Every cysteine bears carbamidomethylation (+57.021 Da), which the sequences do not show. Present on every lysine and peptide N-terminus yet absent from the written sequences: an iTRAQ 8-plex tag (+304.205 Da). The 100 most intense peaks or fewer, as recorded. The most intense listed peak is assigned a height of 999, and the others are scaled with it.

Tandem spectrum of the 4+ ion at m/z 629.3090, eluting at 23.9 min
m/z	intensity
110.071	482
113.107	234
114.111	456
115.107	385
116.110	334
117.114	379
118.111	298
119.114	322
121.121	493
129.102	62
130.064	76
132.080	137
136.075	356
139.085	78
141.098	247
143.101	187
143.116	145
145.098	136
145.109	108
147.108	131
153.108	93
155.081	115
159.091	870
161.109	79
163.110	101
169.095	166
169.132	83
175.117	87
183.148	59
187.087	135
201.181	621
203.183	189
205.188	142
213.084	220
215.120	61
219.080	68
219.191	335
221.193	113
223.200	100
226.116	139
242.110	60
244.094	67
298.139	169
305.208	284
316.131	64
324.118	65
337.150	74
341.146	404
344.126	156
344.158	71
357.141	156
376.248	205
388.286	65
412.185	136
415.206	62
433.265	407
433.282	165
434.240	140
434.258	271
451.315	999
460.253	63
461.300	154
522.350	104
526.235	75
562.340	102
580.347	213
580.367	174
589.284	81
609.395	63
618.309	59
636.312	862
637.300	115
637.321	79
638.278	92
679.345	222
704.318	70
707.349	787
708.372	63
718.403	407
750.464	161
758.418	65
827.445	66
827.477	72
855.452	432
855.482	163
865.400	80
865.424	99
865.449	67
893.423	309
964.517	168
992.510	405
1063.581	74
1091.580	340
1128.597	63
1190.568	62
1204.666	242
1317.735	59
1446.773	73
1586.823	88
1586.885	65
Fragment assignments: y1+ at 451.315 | y2+ at 580.367 | y4+ at 750.464 | b1+ at 434.258 | b3+ at 636.312 | b4+ at 707.349 | b5+ at 893.423 | b8+ at 1190.568 | y2-H2O+ at 562.340 | b3-H2O+ at 618.309 | internal PAE at 298.139 | internal PQD at 341.146 | internal PAEPQD at 638.278 | imm Y at 136.075 | imm W at 159.091 | reporter ion at 113.107 | reporter ion at 114.111 | reporter ion at 115.107 | reporter ion at 116.110 | reporter ion at 117.114 | reporter ion at 118.111 | reporter ion at 119.114 | reporter ion at 121.121 | b3+ isotope at 637.321
Suggested sequence: ESDAWPAEPQDAYGLEK
Estimated confidence: confident, 99%
Modified residues: only the fixed ones | Formula: C98[13C]14H168N26[15N]2O37 | Calculated monoisotopic mass: 2513.2536 Da | Precursor error: -18.5 ppm | Bonds covered: 8 of 16 | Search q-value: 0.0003 | Precursor neutral mass: 2513.207 Da | Order taken from the database: S2-D3, P6-E8, P9-Y13, G14-L15

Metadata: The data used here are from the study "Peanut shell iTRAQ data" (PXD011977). The sample under study is from Arachis hypogaea. The protease used was trypsin. Measurements were performed with TripleTOF 5600 as the instrument.